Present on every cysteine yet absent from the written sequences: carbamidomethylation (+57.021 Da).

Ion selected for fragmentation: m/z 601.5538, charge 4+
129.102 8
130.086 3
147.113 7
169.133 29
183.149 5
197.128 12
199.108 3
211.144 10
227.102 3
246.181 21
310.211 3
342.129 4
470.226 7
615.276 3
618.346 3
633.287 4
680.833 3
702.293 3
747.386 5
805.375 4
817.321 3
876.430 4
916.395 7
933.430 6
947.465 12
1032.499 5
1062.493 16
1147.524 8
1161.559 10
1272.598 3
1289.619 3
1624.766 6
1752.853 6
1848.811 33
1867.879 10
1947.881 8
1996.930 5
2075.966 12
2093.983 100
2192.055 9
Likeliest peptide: VPIPEDKYTAQVDAEEKEDVK
Probability: 99%
Could also be: none in contention
Calculated monoisotopic mass: 2402.1853 Da | Precursor mass error: +0.3 ppm | Bond coverage: 16 of 20 | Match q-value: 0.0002 | Observed mass: 2402.186 Da
Peak labels: y1+ at 147.113; y2+ at 246.181; y5+ at 618.346; y6+ at 747.386; y7+ at 876.430; y8+ at 947.465; y9+ at 1062.493; y10+ at 1161.559; y11+ at 1289.619; y12++ at 680.833; y14+ at 1624.766; y15+ at 1752.853; y16+ at 1867.879; y17+ at 1996.930; y18+ at 2093.983; b2+ at 197.128; b3+ at 310.211; y1-H2O+ at 129.102; y1-NH3+ at 130.086; y11-NH3+ at 1272.598; y18-H2O+ at 2075.966; a2+ at 169.133; internal PI-CO at 183.149; internal PE-CO at 199.108; internal PI at 211.144; internal PE at 227.102; internal PED at 342.129; internal PEDK at 470.226; internal PEDKY at 633.287

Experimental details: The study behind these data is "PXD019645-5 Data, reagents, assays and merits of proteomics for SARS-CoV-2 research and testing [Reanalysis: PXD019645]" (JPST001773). The enzyme used for digestion was trypsin. Spectrometer: Orbitrap Fusion Lumos.